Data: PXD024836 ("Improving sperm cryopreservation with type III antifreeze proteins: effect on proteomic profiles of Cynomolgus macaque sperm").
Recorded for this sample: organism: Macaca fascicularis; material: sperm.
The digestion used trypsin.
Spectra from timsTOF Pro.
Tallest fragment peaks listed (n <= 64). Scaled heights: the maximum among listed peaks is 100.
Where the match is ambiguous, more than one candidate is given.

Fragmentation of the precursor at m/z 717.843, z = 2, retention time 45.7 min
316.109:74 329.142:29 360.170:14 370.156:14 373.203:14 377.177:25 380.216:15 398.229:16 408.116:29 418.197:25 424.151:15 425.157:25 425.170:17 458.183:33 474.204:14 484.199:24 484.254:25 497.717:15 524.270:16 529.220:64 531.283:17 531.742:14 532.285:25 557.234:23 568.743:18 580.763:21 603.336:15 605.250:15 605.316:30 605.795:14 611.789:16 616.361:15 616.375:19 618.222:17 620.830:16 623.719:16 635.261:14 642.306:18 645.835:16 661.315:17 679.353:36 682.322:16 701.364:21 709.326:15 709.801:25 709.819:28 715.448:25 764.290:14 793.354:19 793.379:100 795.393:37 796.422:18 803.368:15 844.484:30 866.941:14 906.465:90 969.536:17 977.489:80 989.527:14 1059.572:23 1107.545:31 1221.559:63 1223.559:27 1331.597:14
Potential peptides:
* NVDEAIDFINER (confident)
Modified residues: none
Theoretical neutral mass: 1433.6787 Da
Intensity explained: 38%
Backbone bonds with an ion: 7 of 11
Precursor neutral mass: 1433.671 Da
Residues whose order the peaks leave open: N1-V2, D7-F8, N10-R12
Peak labels:
* 793.379 = y6
* 906.465 = y7
* 977.489 = y8
* 316.109 = DEA internal
* 529.220 = b5
* 1221.559 = y10
* 458.183 = b4
* 329.142 = b3
* 418.197 = y3
* 642.306 = b6
* 531.283 = y4
* 661.315 = y5-NH3
* 709.326 = p-NH3 2+